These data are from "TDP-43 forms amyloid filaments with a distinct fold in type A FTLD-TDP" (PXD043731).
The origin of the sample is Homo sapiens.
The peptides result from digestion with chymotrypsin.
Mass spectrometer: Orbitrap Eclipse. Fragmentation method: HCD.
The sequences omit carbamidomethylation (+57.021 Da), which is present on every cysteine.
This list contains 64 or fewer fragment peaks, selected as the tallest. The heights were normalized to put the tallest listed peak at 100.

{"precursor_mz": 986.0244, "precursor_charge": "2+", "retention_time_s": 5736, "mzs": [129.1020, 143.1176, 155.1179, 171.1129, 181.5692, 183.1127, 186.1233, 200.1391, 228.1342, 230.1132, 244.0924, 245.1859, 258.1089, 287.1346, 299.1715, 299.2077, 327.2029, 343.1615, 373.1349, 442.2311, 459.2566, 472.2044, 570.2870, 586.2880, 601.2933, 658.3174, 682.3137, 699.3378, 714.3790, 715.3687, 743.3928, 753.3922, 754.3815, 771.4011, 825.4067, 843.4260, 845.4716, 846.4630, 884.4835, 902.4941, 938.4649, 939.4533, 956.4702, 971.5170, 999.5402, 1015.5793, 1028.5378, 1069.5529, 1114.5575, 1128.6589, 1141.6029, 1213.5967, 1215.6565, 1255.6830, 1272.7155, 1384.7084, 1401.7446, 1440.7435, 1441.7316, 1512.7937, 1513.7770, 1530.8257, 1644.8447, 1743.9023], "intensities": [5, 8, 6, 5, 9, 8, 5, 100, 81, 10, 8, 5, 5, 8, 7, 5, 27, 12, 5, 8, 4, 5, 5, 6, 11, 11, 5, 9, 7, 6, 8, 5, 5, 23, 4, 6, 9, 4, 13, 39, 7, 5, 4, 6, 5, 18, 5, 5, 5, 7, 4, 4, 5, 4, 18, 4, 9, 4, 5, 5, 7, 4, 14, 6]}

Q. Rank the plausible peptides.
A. NIVDQEGSLLGKGETQGLL
Confidence in the match: 99%
Next best: none

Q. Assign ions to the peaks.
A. int. LG-CO (143.1176), int. LG (171.1129), int. GK (186.1233), a2 (200.1391), b2 (228.1342), int. TQ (230.1132), int. DQ (244.0924), y2 (245.1859), int. QE (258.1089), int. TQG (287.1346), int. QGL (299.1715), a3 (299.2077), b3 (327.2029), int. VDQ (343.1615), int. DQE (373.1349), b4 (442.2311), int. VDQE (472.2044), b5 (570.2870), b6 (699.3378), b15++ (771.4011), y8 (845.4716), y9-H2O (884.4835), y9 (902.4941), b9-H2O (938.4649), b9 (956.4702), y10 (1015.5793), b10 (1069.5529), y11 (1128.6589), y13-NH3 (1255.6830), y13 (1272.7155), y14 (1401.7446), b14 (1440.7435), y15-NH3 (1512.7937), y16 (1644.8447), y17 (1743.9023)